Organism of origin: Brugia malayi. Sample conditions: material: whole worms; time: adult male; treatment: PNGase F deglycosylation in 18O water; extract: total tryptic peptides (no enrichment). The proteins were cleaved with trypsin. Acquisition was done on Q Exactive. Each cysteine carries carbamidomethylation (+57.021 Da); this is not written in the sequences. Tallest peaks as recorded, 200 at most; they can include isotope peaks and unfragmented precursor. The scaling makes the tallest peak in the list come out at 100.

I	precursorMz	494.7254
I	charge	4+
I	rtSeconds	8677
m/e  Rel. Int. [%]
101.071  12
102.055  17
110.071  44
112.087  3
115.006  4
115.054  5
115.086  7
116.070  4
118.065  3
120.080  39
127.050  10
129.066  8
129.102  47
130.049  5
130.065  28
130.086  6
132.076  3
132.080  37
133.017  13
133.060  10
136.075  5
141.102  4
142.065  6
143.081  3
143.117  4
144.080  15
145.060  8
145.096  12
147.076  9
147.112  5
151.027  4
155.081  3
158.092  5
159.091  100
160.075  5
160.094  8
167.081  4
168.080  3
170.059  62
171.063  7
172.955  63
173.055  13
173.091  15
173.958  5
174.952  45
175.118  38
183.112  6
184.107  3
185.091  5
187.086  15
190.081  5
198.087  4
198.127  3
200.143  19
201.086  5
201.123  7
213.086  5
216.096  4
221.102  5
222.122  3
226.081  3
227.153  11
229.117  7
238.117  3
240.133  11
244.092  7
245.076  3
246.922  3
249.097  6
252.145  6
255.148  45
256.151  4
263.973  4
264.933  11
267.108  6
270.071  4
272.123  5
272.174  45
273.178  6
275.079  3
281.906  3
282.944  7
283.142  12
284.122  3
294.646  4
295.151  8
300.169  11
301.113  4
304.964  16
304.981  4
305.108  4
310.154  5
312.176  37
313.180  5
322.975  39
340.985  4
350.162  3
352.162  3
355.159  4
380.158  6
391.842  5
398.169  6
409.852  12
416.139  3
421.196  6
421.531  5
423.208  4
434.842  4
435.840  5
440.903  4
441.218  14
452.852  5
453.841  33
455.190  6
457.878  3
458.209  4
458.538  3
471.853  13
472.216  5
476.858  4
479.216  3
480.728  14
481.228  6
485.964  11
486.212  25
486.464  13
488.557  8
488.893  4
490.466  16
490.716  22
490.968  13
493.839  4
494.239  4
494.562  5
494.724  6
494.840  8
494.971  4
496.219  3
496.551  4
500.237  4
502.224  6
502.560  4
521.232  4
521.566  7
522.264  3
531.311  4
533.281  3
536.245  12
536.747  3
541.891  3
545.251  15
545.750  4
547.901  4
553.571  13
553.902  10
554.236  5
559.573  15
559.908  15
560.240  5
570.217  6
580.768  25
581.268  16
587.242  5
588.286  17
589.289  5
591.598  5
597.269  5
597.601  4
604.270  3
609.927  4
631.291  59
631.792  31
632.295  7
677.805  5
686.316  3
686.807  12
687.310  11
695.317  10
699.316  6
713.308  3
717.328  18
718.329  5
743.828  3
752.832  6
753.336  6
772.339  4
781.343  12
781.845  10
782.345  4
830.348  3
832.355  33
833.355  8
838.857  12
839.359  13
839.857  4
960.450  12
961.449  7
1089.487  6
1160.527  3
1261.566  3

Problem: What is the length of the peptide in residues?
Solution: It contains 16 residues.

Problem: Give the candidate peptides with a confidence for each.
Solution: WLDGN(deam)QTAEKDEFEHR
P(correct): 0.99
Next best: nothing close

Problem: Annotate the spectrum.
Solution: 175.118 [y1]; 312.176 [y2]; 441.218 [y3]; 588.286 [y4]; 294.646 [y4^2]; 717.328 [y5]; 832.355 [y6]; 960.450 [y7]; 480.728 [y7^2]; 1089.487 [y8]; 545.251 [y8^2]; 1160.527 [y9]; 580.768 [y9^2]; 1261.566 [y10]; 631.291 [y10^2]; 421.196 [y10^3]; 695.317 [y11^2]; 752.832 [y12^2]; 502.224 [y12^3]; 781.343 [y13^2]; 521.232 [y13^3]; 838.857 [y14^2]; 559.573 [y14^3]; 597.269 [y15^3]; 300.169 [b2]; 472.216 [b4]; 587.242 [b5]; 158.092 [y1-NH3]; 295.151 [y2-NH3]; 423.208 [y3-H2O]; 699.316 [y5-H2O]; 350.162 [y5-H2O^2]; 536.245 [y8-H2O^2]; 686.316 [y11-H2O^2]; 686.807 [y11-NH3^2]; 743.828 [y12-H2O^2]; 772.339 [y13-H2O^2]; 830.348 [y14-NH3^2]; 570.217 [b5-NH3]; 272.174 [a2]; 490.466 [precursor-NH3^4]; 494.724 [precursor^4]; 145.060 [int DG-CO]; 145.096 [int TA-CO]; 155.081 [int TA-H2O]; 173.055 [int DG]; 173.091 [int TA]; 201.086 [int AE]; 201.123 [int LD-CO]; 216.096 [int N(deam)Q-CO]; 229.117 [int LD]; 244.092 [int N(deam)Q]; 245.076 [int DE]; 249.097 [int EH-H2O]; 267.108 [int EH]; 301.113 [int GN(deam)Q]; 416.139 [int DGN(deam)Q]; 101.071 [imm Q]; 102.055 [imm E]; 110.071 [imm H]; 112.087 [imm R-NH3]; 120.080 [imm F]; 159.091 [imm W]; 160.094 [imm W iso1]; 273.178 [a2 iso1]; 313.180 [y2 iso1]; 421.531 [y10^3 iso1]; 481.228 [y7^2 iso1]; 490.716 [precursor-NH3^4 iso1]; 490.968 [precursor-NH3^4 iso2]; 494.971 [precursor^4 iso1]; 502.560 [y12^3 iso1]; 521.566 [y13^3 iso1]; 536.747 [y8-H2O^2 iso1]; 545.750 [y8^2 iso1]; 559.908 [y14^3 iso1]; 560.240 [y14^3 iso2]; 581.268 [y9^2 iso1]; 589.289 [y4 iso1]; 597.601 [y15^3 iso1]; 631.792 [y10^2 iso1]; 632.295 [y10^2 iso2]; 687.310 [y11-NH3^2 iso1]; 718.329 [y5 iso1]; 753.336 [y12^2 iso1]; 781.845 [y13^2 iso1]; 782.345 [y13^2 iso2]; 833.355 [y6 iso1]; 839.359 [y14^2 iso1]; 839.857 [y14^2 iso2]; 961.449 [y7 iso1]